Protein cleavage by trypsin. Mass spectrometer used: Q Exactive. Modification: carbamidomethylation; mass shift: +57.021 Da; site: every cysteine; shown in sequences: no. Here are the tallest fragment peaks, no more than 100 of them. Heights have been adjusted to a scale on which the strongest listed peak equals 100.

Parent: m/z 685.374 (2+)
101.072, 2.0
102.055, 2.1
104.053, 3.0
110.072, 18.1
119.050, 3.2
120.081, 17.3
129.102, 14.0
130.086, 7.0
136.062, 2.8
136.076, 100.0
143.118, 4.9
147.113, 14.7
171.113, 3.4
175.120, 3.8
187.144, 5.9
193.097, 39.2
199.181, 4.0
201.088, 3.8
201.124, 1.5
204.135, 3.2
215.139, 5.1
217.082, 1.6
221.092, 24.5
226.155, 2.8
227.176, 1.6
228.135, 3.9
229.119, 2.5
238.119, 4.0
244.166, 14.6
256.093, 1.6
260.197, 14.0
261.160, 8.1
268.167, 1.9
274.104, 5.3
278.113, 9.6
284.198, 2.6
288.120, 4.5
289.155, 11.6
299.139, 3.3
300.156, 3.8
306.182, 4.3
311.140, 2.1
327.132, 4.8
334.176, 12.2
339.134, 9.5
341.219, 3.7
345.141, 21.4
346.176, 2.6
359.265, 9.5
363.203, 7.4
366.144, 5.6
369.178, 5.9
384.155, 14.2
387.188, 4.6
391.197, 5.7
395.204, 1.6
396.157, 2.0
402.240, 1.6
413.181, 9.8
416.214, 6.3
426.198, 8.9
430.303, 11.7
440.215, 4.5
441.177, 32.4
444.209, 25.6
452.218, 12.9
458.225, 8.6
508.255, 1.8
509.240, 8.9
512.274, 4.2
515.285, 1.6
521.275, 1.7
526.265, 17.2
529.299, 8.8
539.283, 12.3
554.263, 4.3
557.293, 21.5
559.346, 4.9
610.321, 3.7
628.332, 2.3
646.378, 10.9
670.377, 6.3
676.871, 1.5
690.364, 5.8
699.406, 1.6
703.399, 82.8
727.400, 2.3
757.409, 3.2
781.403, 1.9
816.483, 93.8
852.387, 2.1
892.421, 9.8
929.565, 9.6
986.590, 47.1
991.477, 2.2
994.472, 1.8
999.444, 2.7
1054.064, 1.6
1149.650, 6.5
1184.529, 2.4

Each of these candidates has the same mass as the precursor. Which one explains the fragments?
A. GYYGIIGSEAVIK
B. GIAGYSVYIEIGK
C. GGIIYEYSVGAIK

Pick A, GYYGIIGSEAVIK. Totals of matched b and y ions: 15 for A, 4 for B and 4 for C.

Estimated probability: 99%
Assignments: 136.076 is imm Y; 816.483 is y8; 703.399 is y7; 986.590 is y10; 193.097 is a2; 441.177 is b4; 221.092 is b2; 345.141 is GSEA internal; 526.265 is a5; 147.113 is y1; 384.155 is b3; 260.197 is y2; 129.102 is y1-H2O; 334.176 is YGI internal; 430.303 is y4; 646.378 is y6; 413.181 is a4; 929.565 is y9; 359.265 is y3; 130.086 is y1-NH3; 1149.650 is y11; 366.144 is b3-H2O; 274.104 is GSE internal; 143.118 is GI-CO internal; 559.346 is y5; 327.132 is YY internal; 387.188 is IGSE internal; 288.120 is SEA internal; 554.263 is b5; 199.181 is II-CO internal; 201.088 is EA internal; 300.156 is EAV internal; 341.219 is GIIG internal; 171.113 is GI internal; 299.139 is YY-CO internal; 284.198 is GII internal; 102.055 is imm E; 256.093 is GSE-H2O internal; 227.176 is II internal; 217.082 is SE internal
Probably mixed in: TLAAHNEDFNAIIEGVDPK [z=3] - 215.139 is b2; 244.166 is y2; 515.285 is y5; 757.409 is y7; 852.387 is b8; 1184.529 is b11